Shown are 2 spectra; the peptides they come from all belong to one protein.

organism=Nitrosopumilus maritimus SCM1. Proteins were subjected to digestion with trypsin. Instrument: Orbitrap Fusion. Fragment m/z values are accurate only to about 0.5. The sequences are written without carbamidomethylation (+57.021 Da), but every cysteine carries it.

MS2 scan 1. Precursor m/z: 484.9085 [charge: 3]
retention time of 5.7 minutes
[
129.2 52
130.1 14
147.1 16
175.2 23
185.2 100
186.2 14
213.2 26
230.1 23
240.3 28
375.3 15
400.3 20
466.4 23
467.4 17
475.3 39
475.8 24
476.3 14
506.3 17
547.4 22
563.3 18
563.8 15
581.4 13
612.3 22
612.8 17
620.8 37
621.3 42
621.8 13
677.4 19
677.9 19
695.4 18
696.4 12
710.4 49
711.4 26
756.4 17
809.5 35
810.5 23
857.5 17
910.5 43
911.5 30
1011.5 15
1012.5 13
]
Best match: VLDNTTNNDYKR
Probability: 99%
Lower-ranked matches: none found
What each peak is: y1 = 175.2, a2 = 185.2, b2 = 213.2, y3 = 466.4, y8²⁺ = 506.3, y9²⁺ or y4-H2O = 563.3, y4 = 581.4, y10²⁺ = 620.8, y11²⁺ or y5-H2O = 677.4, y5 = 695.4, y6 = 809.5, y6 iso1 = 810.5, y7 = 910.5, y7 iso1 = 911.5, y8 = 1011.5

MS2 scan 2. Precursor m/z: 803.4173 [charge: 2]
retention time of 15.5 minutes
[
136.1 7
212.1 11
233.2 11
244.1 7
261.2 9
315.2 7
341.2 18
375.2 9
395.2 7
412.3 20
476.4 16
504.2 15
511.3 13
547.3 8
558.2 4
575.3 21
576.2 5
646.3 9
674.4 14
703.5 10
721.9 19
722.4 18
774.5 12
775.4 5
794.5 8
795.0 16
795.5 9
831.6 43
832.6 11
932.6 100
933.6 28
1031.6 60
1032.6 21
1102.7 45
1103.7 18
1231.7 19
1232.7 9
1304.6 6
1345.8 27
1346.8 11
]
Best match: YPNEAVTGAQVTVTR
Probability: 99%
Lower-ranked matches: none found
What each peak is: a2 = 233.2, b2-NH3 = 244.1, b2 = 261.2, b3 = 375.2, y4 = 476.4, b4 = 504.2, a5 = 547.3, b5-NH3 = 558.2, b5 or y5 = 575.3, a6 = 646.3, b6 = 674.4, y6 = 703.5, y14²⁺ = 721.9, y7 = 774.5, b7 = 775.4, parent-H2O²⁺ = 794.5, y8 = 831.6, y8 iso1 = 832.6, y9 = 932.6, y9 iso1 = 933.6, y10 = 1031.6, y10 iso1 = 1032.6, y11 = 1102.7, y11 iso1 = 1103.7, b12 or y12 = 1231.7, y13 = 1345.8, y13 iso1 = 1346.8

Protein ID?
Small ribosomal subunit protein eS8 (rps8e, A9A203).

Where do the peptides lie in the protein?
YPNEAVTGAQVTVTR (32-46), VLDNTTNNDYKR (80-91).

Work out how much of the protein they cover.
They cover 21% of the protein, 27 of its 127 residues.